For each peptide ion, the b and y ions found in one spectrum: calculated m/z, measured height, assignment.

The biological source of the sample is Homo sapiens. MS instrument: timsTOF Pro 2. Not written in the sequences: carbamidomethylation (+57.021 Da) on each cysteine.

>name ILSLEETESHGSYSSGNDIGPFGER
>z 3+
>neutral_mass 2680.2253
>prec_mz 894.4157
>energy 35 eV
#Product m/z|intensity [%]|assignment
227.175|44|b2+
427.292|44|b4+
556.334|52|b5+
605.304|39|y5+
662.326|100|y6+
685.377|36|b6+
699.818|74|y13++
775.410|48|y7+
810.873|89|b15++
890.437|43|y8+
896.405|41|b17++
948.411|42|y18++
953.919|31|b18++
1002.499|44|b9+
1010.461|59|b19++
1063.457|66|y20++
1127.978|56|y21++
1148.533|31|y11+
1228.036|39|y23++
1235.565|41|y12+
1284.578|36|y24++
END

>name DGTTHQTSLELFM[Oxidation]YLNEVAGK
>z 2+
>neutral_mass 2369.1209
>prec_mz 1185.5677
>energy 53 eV
#Product m/z|intensity [%]|assignment
640.269|83|b6+
741.316|100|b7+
893.473|47|y8+
941.432|69|b9+
1070.475|44|b10+
1183.559|42|b11+
END

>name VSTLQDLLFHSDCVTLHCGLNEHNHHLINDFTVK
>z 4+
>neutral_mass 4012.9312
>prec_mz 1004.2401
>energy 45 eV
#Product m/z|intensity [%]|assignment
288.155|71|b3+
347.229|42|y3+
401.239|37|b4+
494.297|57|y4+
543.801|63|y9++
644.325|67|b6+
723.367|39|y6+
737.881|34|y12++
757.409|42|b7+
836.451|67|y7+
858.917|84|b15++
859.424|39|y14++
870.493|40|b8+
944.477|63|y16++
949.535|42|y8+
983.988|62|b17++
1017.562|15|b9+
1024.492|100|y17++
1064.004|50|b18++
1086.594|40|y9+
1149.056|47|b20++
1206.078|55|b21++
1270.599|97|b22++
1396.150|51|b24++
1499.196|48|y25++
END

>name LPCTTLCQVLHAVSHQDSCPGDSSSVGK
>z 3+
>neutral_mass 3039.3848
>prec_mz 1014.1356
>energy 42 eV
#Product m/z|intensity [%]|assignment
564.299|28|y6+
686.354|44|b6+
774.323|27|y15++
833.400|22|y9+
974.443|19|b8+
984.447|100|y19++
1024.488|43|b18++
1073.512|31|b9+
1282.570|63|b23++
1394.692|58|b12+
1464.158|33|y27++
END

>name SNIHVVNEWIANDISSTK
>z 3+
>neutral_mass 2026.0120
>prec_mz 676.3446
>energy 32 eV
#Product m/z|intensity [%]|assignment
248.160|24|y2+
447.227|34|b8++
452.225|25|b4+
535.309|10|y5+
540.267|59|b9++
551.294|70|b5+
632.314|41|y11++
650.336|39|y6+
650.362|35|b6+
689.349|30|b12++
764.378|10|y7+
764.405|37|b7+
803.405|32|b14++
835.416|43|y8+
890.437|22|b16++
893.448|57|b8+
948.500|100|y9+
1079.527|45|b9+
1192.611|18|b10+
1377.664|35|y12+
END

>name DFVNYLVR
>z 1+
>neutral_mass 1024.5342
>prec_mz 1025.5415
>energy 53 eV
#Product m/z|intensity [%]|assignment
263.103|89|b2+
362.171|100|b3+
664.378|64|y5+
763.446|25|y6+
851.430|64|b7+
910.515|91|y7+
END

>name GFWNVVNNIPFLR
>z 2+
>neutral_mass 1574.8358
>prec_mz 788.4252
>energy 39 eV
#Product m/z|intensity [%]|assignment
505.219|37|b4+
532.324|100|y4+
604.288|40|b5+
645.408|55|y5+
703.356|53|b6+
759.451|24|y6+
817.399|48|b7+
873.494|53|y7+
972.562|54|y8+
1044.526|21|b9+
1071.631|33|y9+
1185.674|39|y10+
END

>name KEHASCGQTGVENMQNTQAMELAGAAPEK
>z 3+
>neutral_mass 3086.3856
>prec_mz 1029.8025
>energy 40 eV
#Product m/z|intensity [%]|assignment
444.245|100|y4+
756.425|49|y8+
829.357|96|b15++
898.384|72|b8+
1000.931|89|b18++
1087.545|65|y11+
1155.521|48|b11+
END

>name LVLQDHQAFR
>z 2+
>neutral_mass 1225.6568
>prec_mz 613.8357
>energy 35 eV
#Product m/z|intensity [%]|assignment
393.224|100|y3+
521.283|88|y4+
658.342|84|y5+
773.369|73|y6+
901.427|54|y7+
1014.512|56|y8+
END